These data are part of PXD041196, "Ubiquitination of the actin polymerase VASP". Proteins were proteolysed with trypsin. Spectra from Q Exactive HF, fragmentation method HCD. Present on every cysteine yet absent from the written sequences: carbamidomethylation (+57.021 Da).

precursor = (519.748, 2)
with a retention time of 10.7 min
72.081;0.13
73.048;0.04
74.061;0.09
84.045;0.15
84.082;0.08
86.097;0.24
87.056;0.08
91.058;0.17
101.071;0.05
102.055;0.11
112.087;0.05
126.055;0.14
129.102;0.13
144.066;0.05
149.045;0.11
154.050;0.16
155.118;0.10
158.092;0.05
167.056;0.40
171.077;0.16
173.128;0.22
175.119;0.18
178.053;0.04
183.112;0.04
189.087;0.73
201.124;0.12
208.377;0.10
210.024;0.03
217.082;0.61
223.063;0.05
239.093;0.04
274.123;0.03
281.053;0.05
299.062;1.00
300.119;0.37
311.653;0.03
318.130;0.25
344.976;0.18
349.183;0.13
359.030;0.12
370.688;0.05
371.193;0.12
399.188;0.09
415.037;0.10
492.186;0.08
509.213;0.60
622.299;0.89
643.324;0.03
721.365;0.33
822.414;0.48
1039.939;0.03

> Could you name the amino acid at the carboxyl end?
R = arginine.

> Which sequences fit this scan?
1) SETVICSSR (confidence 0.99)

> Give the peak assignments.
72.081 (immonium V), 74.061 (immonium T), 84.045 (immonium E-H2O), 86.097 (immonium L/I), 102.055 (immonium E), 112.087 (immonium R-NH3), 158.092 (y1-NH3), 173.128 (internal-TV-CO), 175.119 (y1), 183.112 (internal-TV-H2O), 189.087 (a2), 201.124 (internal-TV), 217.082 (b2), 274.123 (internal-IC), 300.119 (b3-H2O), 311.653 (y5^2), 318.130 (b3), 349.183 (y3), 399.188 (b4-H2O), 492.186 (y4-NH3), 509.213 (y4), 622.299 (y5), 721.365 (y6), 822.414 (y7)

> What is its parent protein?
Vasodilator-stimulated phosphoprotein (VASP, P50552), residues 2 to 10.

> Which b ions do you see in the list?
b2 and b3.

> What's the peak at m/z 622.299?
m/z 622.299 is identified as y5, representing the last 5 residues (ICSSR), charge 1+.

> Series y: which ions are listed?
y1, y3, y4, y5, y6 and y7.